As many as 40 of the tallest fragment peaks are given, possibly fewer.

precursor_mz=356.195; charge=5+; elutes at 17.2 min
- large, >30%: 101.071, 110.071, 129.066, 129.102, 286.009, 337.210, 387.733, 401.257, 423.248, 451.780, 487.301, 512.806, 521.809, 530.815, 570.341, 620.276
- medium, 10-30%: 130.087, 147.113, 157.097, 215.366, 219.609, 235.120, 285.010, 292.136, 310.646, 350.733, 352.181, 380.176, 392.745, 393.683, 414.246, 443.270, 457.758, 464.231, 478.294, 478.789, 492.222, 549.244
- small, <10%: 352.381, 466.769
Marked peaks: 147.113 y1 +K, 350.733 y5 2+, 401.257 y6 2+ +T, 451.780 y7 2+ +T, 487.301 y8 2+ +A, 530.815 y9 2+ +S, 129.066 b2 +AG, 492.222 b5 +PHE, 620.276 b6 +Q, 310.646 b6 2+, 129.102 y1-H2O, 130.087 y1-NH3, 392.745 y6-NH3 2+, 443.270 y7-NH3 2+, 478.294 y8-H2O 2+, 478.789 y8-NH3 2+, 521.809 y9-H2O 2+, 393.683 b8-H2O 2+, 101.071 a2, 235.120 internal-PH, 110.071 imm. H
Proposed peptide: AGPHEQPSATTLQRRK - 99%
Modifications: none; Formula: C74H125N27O24; Monoisotopic mass: 1775.9391 Da; Intensity explained: 61%; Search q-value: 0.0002; Precursor neutral mass: 1775.939 Da

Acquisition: The sample comes from Mus musculus. Sample details: strain: C57BL/10J; extract: SDS lysate, MED FASP LysC and trypsin digest. Enzymatic digestion was performed using trypsin. MS/MS on Q Exactive HF, fragmentation by HCD.